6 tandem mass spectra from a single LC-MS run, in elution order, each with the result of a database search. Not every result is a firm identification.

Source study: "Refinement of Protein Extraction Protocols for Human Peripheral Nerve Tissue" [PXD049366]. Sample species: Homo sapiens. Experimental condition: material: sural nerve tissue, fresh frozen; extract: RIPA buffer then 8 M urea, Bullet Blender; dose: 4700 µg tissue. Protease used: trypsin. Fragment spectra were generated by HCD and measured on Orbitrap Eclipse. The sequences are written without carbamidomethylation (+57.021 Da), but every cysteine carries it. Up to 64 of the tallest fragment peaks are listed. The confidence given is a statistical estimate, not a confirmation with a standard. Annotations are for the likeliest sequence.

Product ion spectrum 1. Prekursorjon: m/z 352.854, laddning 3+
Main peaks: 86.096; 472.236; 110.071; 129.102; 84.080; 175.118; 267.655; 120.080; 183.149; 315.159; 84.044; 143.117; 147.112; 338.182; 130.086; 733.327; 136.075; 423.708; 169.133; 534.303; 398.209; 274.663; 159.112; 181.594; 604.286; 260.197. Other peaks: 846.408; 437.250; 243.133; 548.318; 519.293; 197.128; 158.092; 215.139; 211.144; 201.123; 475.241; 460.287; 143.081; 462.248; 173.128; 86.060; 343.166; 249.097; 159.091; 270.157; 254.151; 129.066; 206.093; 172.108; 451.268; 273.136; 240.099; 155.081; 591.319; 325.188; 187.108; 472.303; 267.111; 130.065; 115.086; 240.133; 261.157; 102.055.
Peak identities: y1 +R 175.12, y2 +Y 338.18, y3 +H 475.24, y4 +E 604.29, y5 +E 733.33, y6 +L 846.41, y6++ 423.71, y7++ +P 472.24, y7+++ 315.16, b2 +LP 211.14, y1-NH3 158.09, a2 183.15, int LE-CO 215.14, int LE 243.13, int EH-H2O 249.10, int EH 267.11, Imm-E-H2O 84.04, Imm-L/I 86.10, Imm-E 102.06, Imm-H 110.07, Imm-Y 136.08
Likeliest peptide: LPLEEHYR
Match probability: 99%
Backbone bonds with an ion: 7 of 7
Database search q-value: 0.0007
Order taken from the database: none

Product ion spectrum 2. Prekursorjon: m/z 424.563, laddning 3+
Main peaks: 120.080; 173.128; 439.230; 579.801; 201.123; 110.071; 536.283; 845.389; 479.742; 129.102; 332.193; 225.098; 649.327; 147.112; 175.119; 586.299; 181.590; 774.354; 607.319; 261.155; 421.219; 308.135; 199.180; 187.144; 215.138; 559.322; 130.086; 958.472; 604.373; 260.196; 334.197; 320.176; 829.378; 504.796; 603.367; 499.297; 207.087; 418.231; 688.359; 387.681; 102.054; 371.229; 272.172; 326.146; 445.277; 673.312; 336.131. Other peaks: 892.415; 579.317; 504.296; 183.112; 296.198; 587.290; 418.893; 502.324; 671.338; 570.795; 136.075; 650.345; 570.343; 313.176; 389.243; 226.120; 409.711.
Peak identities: y1 +R 175.12, y3 +TY 439.23, y5 +D(-h2o)H 673.31, y6 +T 774.35, y6++ 387.68, y7 +A 845.39, y8 +I 958.47, y8++ 479.74, y9++ +I 536.28, y10++ +S 579.80, b2 +LS 201.12, y3-H2O 421.22, y10-H2O++ 570.80, b2-H2O 183.11, b3-H2O 296.20, a2 173.13, parent-NH3+++ 418.89, int TD(-h2o)H 336.13, Imm-H 110.07, Imm-Y 136.08
Likeliest peptide: LSIIATD(-h2o)HTYR
Match probability: 65%
Next best: LSIIATDHT(-h2o)YR, probability 15%
The site of the modification is ambiguous.

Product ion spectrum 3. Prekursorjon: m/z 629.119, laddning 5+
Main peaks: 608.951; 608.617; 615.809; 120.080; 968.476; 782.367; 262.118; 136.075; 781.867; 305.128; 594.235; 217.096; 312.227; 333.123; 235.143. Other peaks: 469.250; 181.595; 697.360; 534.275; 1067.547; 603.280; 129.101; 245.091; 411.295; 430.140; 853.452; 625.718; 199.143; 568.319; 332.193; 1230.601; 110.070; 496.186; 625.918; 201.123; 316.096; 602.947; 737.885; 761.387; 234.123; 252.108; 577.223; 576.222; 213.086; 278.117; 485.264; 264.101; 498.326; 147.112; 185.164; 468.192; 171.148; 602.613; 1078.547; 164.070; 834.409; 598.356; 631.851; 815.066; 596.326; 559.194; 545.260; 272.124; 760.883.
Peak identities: y1 +K 147.11, y10 1078.55, y12++ +AL 631.85, y14++ +PN(deam) 737.89, y23+++ 815.07, b5 485.26, b6 +L 598.36, b12++ 596.33, b14+++ +VD 469.25, b15++ +D 760.88, b16++ +M(ox) 834.41, y1-H2O 129.10, parent-NH3^5 625.72, Imm-H 110.07, parent-NH3^5 13C 625.92, b15++ 13C 761.39
Likeliest peptide: KVADALTNAVAHVDDM(ox)PN(deam)ALSALSDLHAHK
Match probability: 55%

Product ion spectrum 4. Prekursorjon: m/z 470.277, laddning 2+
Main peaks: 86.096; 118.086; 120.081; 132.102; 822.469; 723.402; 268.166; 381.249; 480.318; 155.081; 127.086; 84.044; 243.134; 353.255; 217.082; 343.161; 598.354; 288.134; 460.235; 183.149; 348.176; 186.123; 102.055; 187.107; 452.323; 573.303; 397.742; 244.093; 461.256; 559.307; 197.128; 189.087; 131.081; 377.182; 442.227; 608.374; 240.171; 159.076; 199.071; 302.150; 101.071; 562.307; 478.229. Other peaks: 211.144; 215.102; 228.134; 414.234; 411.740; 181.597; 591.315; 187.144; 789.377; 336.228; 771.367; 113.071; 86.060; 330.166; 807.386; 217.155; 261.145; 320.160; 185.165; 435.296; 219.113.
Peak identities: y1 +V 118.09, y2 +V 217.16, y4 +QD 460.24, y5 +V 559.31, b2 +GP 155.08, b3 +L 268.17, b4 +L 381.25, b5 +V 480.32, b6 +Q 608.37, b7 +D 723.40, b8 +V 822.47, y4-H2O 442.23, a2 127.09, a3 240.17, a4 353.26, a5 452.32, int PL-CO 183.15, int DV-CO 187.11, int PL 211.14, int DV 215.10, int VQ 228.13, int QD 244.09, int VQD 343.16, Imm-Q-NH3 84.04, Imm-L/I 86.10, Imm-Q 101.07
Likeliest peptide: GPLLVQDVV
Match probability: 99%
Backbone bonds with an ion: 7 of 8
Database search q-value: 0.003
Order taken from the database: G1-P2

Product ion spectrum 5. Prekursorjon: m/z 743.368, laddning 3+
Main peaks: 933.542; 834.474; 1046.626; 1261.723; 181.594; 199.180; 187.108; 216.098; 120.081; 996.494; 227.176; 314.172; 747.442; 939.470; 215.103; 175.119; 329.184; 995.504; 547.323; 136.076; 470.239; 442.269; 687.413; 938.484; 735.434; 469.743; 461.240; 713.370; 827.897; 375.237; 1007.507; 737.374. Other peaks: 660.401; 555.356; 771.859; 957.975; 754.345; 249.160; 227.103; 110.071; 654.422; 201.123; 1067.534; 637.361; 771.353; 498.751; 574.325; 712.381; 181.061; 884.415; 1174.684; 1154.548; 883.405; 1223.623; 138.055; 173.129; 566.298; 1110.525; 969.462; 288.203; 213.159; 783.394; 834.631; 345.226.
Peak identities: y1 +R 175.12, y4 +Q(deam)YV 566.30, y5 +F 713.37, y7 +PE 939.47, y7++ 470.24, y8 +G 996.49, y8++ 498.75, y9 +A 1067.53, y10 +S 1154.55, y14++ 771.35, y15++ +I 827.90, y16++ +L 884.42, y17++ +F 957.98, y18++ +V 1007.51, b2 +DV 215.10, b3 +V 314.17, b4 +F 461.24, b5 +L 574.33, b6 +I 687.41, a2 187.11, parent-H2O+++ 737.37, int SAG 216.10, Imm-F 120.08, Imm-Y 136.08, y14++ 13C 771.86
Likeliest peptide: DVVFLIDGSQSAGPEFQ(deam)YVR
Match probability: 95%
Backbone bonds with an ion: 12 of 19
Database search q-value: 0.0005
Order taken from the database: D1-V2, D7-Q10, P14-E15, Q17-V19

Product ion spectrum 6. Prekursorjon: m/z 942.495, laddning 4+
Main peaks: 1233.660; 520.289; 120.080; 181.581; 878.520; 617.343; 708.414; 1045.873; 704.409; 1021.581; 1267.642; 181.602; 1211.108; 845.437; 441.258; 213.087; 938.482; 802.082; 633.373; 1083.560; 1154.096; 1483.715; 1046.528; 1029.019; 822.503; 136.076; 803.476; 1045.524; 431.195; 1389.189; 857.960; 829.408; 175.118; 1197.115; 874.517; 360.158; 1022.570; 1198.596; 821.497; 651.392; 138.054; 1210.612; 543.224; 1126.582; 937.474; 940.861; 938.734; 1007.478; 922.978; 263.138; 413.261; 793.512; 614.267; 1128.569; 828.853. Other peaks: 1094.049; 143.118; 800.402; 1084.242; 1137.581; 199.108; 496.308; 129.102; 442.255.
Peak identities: y1 +R 175.12, y4 +PTF 520.29, y5 +I 633.37, y6 +A 704.41, y7 +V 803.48, y8 +A 874.52, y9 +F 1021.58, y11 +PD 1233.66, y11++ 617.34, b5 441.26, b7 +PI 651.39, b8 +G 708.41, b9 +I 821.50, b10 +G 878.52, b11++ +I 496.31, b19++ 922.98, b22++ +QTI 1094.05, b23++ +S 1137.58, b24++ +F 1211.11, b25++ +I 1267.64, y19-NH3++ 1083.56, b21-NH3++ 1029.02, b23-H2O++ 1128.57, a5 413.26, int PT 199.11, int PD 213.09, int PDFA 431.20, Imm-F 120.08
Likeliest peptide: RGGAVPIGIGIGNADITEMQTISFIPDFAVAIPTFR and a sodium ion in place of a proton (+21.982 Da), position not fixed by the fragments
Match probability: 90%